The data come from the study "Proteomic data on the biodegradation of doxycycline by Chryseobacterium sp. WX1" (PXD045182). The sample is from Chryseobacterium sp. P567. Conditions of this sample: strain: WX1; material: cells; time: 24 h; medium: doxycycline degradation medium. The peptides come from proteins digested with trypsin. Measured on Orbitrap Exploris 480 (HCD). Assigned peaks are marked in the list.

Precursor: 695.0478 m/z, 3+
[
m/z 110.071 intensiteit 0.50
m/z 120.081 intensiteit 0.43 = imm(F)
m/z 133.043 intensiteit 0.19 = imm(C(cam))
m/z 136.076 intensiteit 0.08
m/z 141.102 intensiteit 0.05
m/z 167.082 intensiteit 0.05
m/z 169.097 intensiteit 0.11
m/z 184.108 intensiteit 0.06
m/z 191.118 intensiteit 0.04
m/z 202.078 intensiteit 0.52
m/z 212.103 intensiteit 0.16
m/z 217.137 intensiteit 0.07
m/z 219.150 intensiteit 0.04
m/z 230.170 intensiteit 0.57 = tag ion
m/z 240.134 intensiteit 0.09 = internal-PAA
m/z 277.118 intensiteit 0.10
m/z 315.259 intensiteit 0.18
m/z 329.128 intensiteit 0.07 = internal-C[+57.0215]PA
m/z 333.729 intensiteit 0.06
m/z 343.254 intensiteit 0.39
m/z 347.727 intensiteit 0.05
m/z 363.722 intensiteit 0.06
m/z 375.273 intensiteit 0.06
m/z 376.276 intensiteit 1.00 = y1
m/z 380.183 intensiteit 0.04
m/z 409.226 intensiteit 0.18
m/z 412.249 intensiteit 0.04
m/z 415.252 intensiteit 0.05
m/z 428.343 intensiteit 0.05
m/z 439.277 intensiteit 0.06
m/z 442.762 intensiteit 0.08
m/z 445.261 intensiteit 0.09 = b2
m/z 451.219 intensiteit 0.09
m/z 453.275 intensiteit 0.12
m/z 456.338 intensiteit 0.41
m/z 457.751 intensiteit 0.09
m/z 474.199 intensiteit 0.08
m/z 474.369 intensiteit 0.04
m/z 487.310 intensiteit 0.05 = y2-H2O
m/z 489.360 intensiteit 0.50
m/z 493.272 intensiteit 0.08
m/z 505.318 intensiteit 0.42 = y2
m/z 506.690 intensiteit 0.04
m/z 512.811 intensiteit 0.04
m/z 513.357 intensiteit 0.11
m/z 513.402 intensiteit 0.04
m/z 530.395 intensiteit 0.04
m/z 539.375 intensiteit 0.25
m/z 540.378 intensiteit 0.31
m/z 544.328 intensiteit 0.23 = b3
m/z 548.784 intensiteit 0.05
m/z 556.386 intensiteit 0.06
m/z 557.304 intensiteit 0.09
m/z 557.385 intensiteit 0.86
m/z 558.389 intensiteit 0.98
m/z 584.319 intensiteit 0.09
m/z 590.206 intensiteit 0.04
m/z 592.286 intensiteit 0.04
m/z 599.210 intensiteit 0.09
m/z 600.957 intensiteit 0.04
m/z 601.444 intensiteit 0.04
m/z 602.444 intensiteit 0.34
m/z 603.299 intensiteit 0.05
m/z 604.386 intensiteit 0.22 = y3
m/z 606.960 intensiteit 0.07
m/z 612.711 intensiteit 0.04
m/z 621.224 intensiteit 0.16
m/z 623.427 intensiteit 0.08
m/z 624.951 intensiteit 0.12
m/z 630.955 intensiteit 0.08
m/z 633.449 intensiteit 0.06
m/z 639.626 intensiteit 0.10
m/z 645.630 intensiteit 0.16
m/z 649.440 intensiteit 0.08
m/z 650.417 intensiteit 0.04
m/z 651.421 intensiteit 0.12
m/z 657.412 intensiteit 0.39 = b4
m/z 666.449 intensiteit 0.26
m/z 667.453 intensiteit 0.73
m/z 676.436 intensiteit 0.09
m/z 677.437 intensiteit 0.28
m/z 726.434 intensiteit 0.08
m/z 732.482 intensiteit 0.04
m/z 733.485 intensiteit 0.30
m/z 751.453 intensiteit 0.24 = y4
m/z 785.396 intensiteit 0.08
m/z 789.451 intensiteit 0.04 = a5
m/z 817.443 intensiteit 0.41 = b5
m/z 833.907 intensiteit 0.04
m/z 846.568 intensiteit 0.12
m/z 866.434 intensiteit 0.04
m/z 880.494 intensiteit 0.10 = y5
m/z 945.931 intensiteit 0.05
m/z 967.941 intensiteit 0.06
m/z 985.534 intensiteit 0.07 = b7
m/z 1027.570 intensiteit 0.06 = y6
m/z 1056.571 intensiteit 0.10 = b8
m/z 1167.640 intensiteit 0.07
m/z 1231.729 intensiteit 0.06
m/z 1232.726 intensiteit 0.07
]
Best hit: [+229.1629]-NTVIC[+57.0215]PAAFEFVEK[+229.1629] (99%)
Formula: C90[13C]8H153N19[15N]2O26S
Precursor mass error: -0.5 ppm
Share of listed intensity explained: 29%
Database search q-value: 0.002